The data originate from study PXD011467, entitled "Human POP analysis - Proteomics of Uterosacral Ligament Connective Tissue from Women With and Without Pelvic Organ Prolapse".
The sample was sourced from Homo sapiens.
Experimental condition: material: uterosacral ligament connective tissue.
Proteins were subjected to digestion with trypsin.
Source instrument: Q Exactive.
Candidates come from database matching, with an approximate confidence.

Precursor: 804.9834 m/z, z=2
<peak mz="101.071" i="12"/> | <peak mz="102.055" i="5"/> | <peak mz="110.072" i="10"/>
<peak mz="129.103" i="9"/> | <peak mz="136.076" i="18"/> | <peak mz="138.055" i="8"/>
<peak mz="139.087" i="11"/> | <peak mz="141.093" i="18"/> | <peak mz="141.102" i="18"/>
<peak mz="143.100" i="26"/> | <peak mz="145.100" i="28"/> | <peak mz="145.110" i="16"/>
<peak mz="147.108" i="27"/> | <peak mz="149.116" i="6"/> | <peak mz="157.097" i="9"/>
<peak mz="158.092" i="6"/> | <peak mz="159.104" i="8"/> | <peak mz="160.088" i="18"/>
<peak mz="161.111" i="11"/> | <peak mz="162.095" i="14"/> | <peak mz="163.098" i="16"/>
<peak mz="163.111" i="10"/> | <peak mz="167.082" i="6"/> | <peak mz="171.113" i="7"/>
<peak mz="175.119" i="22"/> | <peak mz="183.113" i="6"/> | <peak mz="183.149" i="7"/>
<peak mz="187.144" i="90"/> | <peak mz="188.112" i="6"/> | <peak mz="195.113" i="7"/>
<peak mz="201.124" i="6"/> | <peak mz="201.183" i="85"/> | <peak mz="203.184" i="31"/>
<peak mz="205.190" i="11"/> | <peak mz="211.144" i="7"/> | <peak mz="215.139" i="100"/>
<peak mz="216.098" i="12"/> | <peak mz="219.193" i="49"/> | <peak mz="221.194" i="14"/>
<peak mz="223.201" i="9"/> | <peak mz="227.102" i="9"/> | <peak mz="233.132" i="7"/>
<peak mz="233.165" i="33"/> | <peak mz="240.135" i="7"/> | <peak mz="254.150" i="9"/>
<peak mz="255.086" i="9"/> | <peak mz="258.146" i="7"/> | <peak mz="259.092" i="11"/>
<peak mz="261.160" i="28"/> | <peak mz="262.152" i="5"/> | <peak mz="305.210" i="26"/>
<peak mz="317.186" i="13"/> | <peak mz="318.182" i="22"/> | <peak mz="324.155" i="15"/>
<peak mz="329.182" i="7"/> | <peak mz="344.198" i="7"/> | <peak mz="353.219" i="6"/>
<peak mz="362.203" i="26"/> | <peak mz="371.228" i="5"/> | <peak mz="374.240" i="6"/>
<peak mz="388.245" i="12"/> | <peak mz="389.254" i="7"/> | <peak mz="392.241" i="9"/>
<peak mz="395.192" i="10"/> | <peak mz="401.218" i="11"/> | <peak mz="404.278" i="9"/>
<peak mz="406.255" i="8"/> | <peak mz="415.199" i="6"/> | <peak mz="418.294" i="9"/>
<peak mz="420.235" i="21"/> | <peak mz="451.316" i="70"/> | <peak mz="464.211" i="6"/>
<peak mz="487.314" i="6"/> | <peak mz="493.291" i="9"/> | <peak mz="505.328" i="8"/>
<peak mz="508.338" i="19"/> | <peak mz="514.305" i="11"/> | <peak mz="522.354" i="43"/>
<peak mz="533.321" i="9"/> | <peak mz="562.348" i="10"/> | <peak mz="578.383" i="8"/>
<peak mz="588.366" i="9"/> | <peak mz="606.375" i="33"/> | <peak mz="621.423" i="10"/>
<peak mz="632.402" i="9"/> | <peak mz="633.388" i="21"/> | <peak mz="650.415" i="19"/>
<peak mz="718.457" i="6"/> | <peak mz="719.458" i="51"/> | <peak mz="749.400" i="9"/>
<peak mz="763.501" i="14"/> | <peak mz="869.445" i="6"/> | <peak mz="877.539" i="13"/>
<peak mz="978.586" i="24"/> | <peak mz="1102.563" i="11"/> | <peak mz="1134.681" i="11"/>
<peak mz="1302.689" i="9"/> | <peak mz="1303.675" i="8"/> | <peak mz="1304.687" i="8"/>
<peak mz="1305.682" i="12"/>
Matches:
* TLFLGVTNLQAK[iTRAQ8plex] [99%]
Modified residues: an iTRAQ 8-plex tag on K12; Monoisotopic mass: 1607.9553 Da; Precursor error: -1.9 ppm; Explained intensity: 34%; Cleavages seen: 9 of 11; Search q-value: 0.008; Protein match: Collagen alpha-1(XIV) chain (COL14A1, Q05707); Residues: 917-928; Protein's organism: Homo sapiens; Precursor neutral mass: 1607.952 Da
Ion assignments: 215.139 -> b2, 187.144 -> a2, 451.316 -> y1, 522.354 -> y2, 305.210 -> whole tag, 362.203 -> b3, 978.586 -> y6, 318.182 -> int. FLG, 633.388 -> y3-NH3, 650.415 -> y3, 763.501 -> y4, 877.539 -> y5, 101.071 -> immonium Q, 514.305 -> b5-H2O, 1134.681 -> y8, 632.402 -> y3-H2O, 505.328 -> y2-NH3, 329.182 -> int. TNL, 258.146 -> int. GVT, 240.135 -> int. GVT-H2O, 344.198 -> b3-H2O, 371.228 -> int. LGVT